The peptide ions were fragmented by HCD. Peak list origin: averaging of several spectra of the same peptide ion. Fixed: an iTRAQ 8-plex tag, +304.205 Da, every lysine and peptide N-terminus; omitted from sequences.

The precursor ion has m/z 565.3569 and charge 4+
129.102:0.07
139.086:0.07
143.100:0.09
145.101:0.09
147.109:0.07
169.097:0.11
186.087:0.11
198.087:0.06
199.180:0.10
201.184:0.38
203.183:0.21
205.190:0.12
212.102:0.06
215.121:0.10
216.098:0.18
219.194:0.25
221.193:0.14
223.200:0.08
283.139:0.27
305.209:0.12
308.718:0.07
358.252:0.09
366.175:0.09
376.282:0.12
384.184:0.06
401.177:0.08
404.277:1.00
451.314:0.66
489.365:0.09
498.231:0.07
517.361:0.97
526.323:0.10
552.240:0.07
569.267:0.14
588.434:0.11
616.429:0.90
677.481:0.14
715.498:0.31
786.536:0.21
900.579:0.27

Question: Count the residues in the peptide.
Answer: Its length is 16 residues.

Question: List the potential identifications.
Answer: VLVVANPANTNALILK (0.99)

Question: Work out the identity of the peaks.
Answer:
- 169.097: int PA
- 186.087: int AN
- 198.087: int NT-H2O
- 212.102: int NP
- 216.098: int NT
- 283.139: int ANP
- 305.209: whole tag
- 376.282: a1
- 384.184: int PANT
- 401.177: int ANTN
- 404.277: b1
- 451.314: y1
- 489.365: a2
- 498.231: int PANTN
- 517.361: b2
- 569.267: int PANTNA
- 588.434: a3
- 616.429: b3
- 677.481: y3
- 715.498: b4
- 786.536: b5
- 900.579: b6

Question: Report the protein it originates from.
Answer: Malate dehydrogenase 1, cytoplasmic (MDH1, P93819), residues 127 to 142 (not unique: other genes encoding it, 2).